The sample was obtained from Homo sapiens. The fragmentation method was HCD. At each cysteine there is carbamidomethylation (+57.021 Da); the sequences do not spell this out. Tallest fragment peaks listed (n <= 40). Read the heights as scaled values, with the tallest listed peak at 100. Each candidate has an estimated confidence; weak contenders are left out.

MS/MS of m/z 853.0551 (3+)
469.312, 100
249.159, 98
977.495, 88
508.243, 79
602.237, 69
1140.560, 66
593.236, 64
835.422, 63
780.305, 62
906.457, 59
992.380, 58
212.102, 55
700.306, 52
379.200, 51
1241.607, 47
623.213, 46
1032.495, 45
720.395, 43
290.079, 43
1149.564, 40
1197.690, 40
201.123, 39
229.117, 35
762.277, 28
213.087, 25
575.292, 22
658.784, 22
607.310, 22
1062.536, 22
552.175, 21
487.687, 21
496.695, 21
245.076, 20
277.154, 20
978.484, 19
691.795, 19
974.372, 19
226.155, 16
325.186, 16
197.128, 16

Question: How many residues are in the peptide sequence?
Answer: 23 residues.

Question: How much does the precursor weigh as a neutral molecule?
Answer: 2556.143 Da, from (m/z − 1.00728) × 3.

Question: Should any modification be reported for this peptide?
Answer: Negative.

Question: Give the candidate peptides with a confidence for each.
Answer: EDFGGHHPDPNLTYAADLVETMK
Confidence: near certain, 99%

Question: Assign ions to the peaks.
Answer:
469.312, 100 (unknown)
249.159, 98 (unknown)
977.495, 88 (y9)
508.243, 79 (y4)
602.237, 69 (b11++)
1140.560, 66 (y10)
593.236, 64 (b11-H2O++)
835.422, 63 (y7)
780.305, 62 (b7)
906.457, 59 (y8)
992.380, 58 (b9)
212.102, 55 (internal PN)
700.306, 52 (b13-H2O++)
379.200, 51 (y3)
1241.607, 47 (y11)
623.213, 46 (unknown)
1032.495, 45 (unknown)
720.395, 43 (y6)
290.079, 43 (unknown)
1149.564, 40 (unknown)
1197.690, 40 (unknown)
201.123, 39 (internal DL-CO)
229.117, 35 (internal DL)
762.277, 28 (unknown)
213.087, 25 (internal PD)
575.292, 22 (unknown)
658.784, 22 (b12++)
607.310, 22 (y5)
1062.536, 22 (unknown)
552.175, 21 (unknown)
487.687, 21 (b9-H2O++)
496.695, 21 (b9++)
245.076, 20 (b2)
277.154, 20 (unknown)
978.484, 19 (unknown)
691.795, 19 (unknown)
974.372, 19 (b9-H2O)
226.155, 16 (unknown)
325.186, 16 (internal PNL)
197.128, 16 (unknown)

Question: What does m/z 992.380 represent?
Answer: The ion at m/z 992.380 is b9, corresponding to the first 9 residues (EDFGGHHPD), charge 1+.

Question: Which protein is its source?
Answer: Phosphoglucomutase-1 (PGM1, P36871), residues 255 to 277.